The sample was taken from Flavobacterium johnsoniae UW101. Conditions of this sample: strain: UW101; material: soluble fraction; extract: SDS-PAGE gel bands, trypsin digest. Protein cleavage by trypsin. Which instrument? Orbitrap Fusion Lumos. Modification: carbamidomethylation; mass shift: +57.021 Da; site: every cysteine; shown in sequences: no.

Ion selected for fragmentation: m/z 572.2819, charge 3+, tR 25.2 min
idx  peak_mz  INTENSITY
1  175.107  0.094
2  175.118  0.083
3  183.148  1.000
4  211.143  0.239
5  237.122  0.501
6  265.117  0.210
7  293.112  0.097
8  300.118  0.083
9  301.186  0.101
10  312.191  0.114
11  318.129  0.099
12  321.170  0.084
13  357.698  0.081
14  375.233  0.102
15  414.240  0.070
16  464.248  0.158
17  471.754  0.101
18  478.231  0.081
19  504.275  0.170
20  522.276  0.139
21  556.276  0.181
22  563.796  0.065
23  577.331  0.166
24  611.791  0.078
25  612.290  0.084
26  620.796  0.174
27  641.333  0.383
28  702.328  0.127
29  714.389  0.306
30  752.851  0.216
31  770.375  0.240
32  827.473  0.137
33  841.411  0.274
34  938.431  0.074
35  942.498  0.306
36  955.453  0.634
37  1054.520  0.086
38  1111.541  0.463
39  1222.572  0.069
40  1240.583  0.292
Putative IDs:
1. PITYEGVNAEHETVR, probability 99%
Mods: none | Chemical formula: C74H115N21O26 | Mass error: -4.9 ppm | Intensity explained: 76% | Bond coverage: 12 of 14 | Source protein: Aminomethyltransferase (gcvT, A5FGS9) | Residues: 26-40 | Protein's organism: Flavobacterium johnsoniae | Precursor neutral mass: 1713.824 Da | Cleavage: one end was not made by the enzyme
Assigned peaks:
175.118,y1
183.148,a2
211.143,b2
237.122,internal TY-CO
265.117,internal TY
293.112,internal YE
312.191,b3
321.170,y5²⁺
375.233,y3
478.231,y8²⁺
504.275,y4
556.276,y10²⁺
611.791,y11-H2O²⁺
612.290,y11-H2O²⁺ 13C
620.796,y11²⁺
641.333,y5
702.328,y12²⁺
752.851,y13²⁺
770.375,y6
841.411,y7
938.431,y8-NH3
955.453,y8
1054.520,y9
1111.541,y10
1222.572,y11-H2O
1240.583,y11